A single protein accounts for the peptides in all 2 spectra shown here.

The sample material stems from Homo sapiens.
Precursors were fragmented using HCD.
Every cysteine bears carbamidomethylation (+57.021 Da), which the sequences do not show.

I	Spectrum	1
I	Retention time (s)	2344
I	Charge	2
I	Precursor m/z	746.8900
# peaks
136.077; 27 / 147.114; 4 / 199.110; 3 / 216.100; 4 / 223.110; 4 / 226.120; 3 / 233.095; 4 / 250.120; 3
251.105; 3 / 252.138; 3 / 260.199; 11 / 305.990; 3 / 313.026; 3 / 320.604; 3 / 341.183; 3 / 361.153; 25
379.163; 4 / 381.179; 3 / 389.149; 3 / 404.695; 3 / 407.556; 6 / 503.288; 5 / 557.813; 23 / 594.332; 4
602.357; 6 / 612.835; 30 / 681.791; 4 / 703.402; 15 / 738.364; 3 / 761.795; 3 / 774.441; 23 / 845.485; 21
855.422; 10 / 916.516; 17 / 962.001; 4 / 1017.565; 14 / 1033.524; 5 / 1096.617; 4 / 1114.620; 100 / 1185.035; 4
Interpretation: YSQPTAAATVQDIK (99%)
Peak annotations: 147.114 y1; 260.199 y2; 503.288 y4; 602.357 y5; 703.402 y6; 774.441 y7; 845.485 y8; 916.516 y9; 1017.565 y10; 1114.620 y11; 557.813 y11^2; 251.105 b2; 379.163 b3; 1096.617 y11-H2O; 612.835 y12-H2O^2; 233.095 b2-H2O; 361.153 b3-H2O; 223.110 a2; 199.110 PT internal; 216.100 SQ internal; 226.120 QP internal; 341.183 PTAA internal; 136.077 imm(Y)

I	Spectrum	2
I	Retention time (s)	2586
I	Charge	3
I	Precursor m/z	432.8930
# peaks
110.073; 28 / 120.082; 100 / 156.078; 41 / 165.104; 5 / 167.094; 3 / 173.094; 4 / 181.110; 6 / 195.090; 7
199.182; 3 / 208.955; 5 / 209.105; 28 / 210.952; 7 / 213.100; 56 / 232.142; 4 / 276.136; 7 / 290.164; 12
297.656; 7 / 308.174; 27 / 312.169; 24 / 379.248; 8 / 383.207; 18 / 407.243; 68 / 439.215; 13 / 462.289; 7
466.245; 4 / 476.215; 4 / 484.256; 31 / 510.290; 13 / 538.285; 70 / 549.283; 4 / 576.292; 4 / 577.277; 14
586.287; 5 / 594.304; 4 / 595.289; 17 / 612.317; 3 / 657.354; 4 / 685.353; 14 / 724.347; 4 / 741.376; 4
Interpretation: HAVVMFQTAVGH (99%)
Peak annotations: 156.078 y1; 213.100 y2; 312.169 y3; 383.207 y4; 484.256 y5; 612.317 y6; 209.105 b2; 308.174 b3; 407.243 b4; 538.285 b5; 685.353 b6; 195.090 y2-H2O; 466.245 y5-H2O; 594.304 y6-H2O; 595.289 y6-NH3; 297.656 y6-H2O^2; 741.376 y7-H2O; 290.164 b3-H2O; 181.110 a2; 379.248 a4; 510.290 a5; 173.094 TA internal; 276.136 FQ internal; 110.073 imm(H); 120.082 imm(F)

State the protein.
Lysosome-associated membrane glycoprotein 3 (LAMP3, Q9UQV4).

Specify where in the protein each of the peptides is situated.
YSQPTAAATVQDIK (36-49), HAVVMFQTAVGH (324-335).

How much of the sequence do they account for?
They account for 26 of the protein's 416 residues (6%).